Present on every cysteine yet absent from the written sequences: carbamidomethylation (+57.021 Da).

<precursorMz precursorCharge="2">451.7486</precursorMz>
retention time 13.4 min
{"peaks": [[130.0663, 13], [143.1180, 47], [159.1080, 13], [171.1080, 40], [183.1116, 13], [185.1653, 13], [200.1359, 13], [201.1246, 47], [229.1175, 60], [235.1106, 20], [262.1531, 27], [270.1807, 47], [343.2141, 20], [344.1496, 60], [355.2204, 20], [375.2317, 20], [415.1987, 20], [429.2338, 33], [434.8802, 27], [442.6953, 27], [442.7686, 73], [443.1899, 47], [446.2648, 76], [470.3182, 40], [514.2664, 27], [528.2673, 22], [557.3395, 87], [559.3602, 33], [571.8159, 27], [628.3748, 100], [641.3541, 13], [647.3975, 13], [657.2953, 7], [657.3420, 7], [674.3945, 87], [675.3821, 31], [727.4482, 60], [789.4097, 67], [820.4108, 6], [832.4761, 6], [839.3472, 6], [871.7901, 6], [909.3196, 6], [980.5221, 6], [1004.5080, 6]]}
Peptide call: IDDIAISR, probability 98%
Mods: none
Mass error: -4.7 ppm
Share of listed intensity explained: 36%
Observed mass: 901.483 Da
Residues the ladder does not order: S7-R8
Fragment assignments: 201.1246 a2, 229.1175 b2, 262.1531 y2, 344.1496 b3, 375.2317 y3, 446.2648 y4, 528.2673 b5, 559.3602 y5, 641.3541 b6, 674.3945 y6, 789.4097 y7

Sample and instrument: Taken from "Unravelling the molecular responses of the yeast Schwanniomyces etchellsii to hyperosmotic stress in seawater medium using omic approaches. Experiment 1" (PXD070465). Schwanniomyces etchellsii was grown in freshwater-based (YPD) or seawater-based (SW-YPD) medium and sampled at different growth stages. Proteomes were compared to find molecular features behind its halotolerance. Sample conditions: organism: Schwanniomyces etchellsii; strain: CECT 11406; material: yeast cells. Digestion enzyme: trypsin. Spectra were acquired on TripleTOF 6600+.